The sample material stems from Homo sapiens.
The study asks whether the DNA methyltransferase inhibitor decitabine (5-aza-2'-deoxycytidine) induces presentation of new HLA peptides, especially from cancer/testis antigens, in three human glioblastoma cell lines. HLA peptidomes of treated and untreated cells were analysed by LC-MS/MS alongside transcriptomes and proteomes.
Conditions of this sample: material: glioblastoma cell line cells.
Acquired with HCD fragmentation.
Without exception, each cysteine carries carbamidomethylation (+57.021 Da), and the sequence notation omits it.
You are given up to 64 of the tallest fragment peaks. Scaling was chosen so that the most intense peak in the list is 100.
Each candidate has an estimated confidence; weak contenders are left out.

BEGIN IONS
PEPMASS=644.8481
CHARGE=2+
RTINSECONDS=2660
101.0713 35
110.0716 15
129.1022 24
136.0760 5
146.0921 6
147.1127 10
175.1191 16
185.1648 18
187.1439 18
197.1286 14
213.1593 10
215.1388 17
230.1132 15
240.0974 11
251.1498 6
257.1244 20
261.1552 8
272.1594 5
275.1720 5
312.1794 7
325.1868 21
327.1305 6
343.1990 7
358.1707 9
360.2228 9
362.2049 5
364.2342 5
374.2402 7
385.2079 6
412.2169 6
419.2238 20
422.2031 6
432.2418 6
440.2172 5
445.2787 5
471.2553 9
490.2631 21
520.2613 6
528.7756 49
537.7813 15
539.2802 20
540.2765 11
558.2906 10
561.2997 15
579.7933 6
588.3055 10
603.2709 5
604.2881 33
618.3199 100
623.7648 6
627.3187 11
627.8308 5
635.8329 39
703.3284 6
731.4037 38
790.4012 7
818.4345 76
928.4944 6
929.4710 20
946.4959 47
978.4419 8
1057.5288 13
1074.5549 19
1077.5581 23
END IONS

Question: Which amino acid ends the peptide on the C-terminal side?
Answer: That is lysine (K).

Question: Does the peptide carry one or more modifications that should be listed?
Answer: No, none to report.

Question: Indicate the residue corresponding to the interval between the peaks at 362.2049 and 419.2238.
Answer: The match is glycine (G): gap 57.0189, residue mass 57.0215.

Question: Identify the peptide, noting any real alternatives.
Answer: {"LTQQSIGAAGSQK": 0.99}

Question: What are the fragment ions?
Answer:
mz,ion
618.32,y7
818.43,y9
528.78,y11-H2O++
946.50,y10
635.83,p-H2O++
731.40,y8
101.07,Imm-Q
129.10,y1-H2O
490.26,y5
325.19,b3-H2O
419.22,y4
929.47,y10-NH3
257.12,int. QQ
1074.55,y11
187.14,a2
215.14,b2
230.11,int. TQ
537.78,y11++
561.30,y6
197.13,b2-H2O
1057.53,y11-NH3
540.28,b5-H2O
147.11,y1
588.31,y12++
558.29,b5
358.17,int. TQQ
471.26,b4
343.20,b3
579.79,y12-NH3++
928.49,y10-H2O
275.17,y2
362.20,y3